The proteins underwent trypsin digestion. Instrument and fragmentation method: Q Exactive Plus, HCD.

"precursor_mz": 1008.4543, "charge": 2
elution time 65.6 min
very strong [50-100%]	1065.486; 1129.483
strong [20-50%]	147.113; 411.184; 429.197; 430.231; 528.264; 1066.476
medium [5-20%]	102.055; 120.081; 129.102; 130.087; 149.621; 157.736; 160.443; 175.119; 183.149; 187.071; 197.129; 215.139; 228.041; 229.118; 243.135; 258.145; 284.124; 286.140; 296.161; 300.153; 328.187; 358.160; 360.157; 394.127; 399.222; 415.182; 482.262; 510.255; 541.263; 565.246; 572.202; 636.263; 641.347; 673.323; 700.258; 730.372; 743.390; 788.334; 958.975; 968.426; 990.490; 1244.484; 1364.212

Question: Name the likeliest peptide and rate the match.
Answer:
#1 ELADVLMDPPM[Oxidation]DDQPGEK [98%]

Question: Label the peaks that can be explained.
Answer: 1129.483 [y10] | 1065.486 [y10-CH4SO] | 411.184 [b4-H2O] | 430.231 [y4] | 528.264 [b5] | 429.197 [b4] | 147.113 [y1] | 129.102 [y1-H2O] | 399.222 [int LADV] | 510.255 [b5-H2O] | 286.140 [int ADV] | 328.187 [int DVL] | 215.139 [a2] | 700.258 [int PPM[Oxidation]DDQ] | 300.153 [int LAD] | 541.263 [y5-NH3] | 572.202 [int PPM[Oxidation]DD] | 788.334 [y7] | 641.347 [b6] | 102.055 [a1] | 968.426 [y9-CH4SO] | 187.071 [int AD] | 673.323 [y6] | 565.246 [y10²⁺] | 258.145 [y2-H2O] | 130.087 [y1-NH3] | 243.135 [b2] | 360.157 [int LMD] | 284.124 [int PGE] | 296.161 [b3-H2O]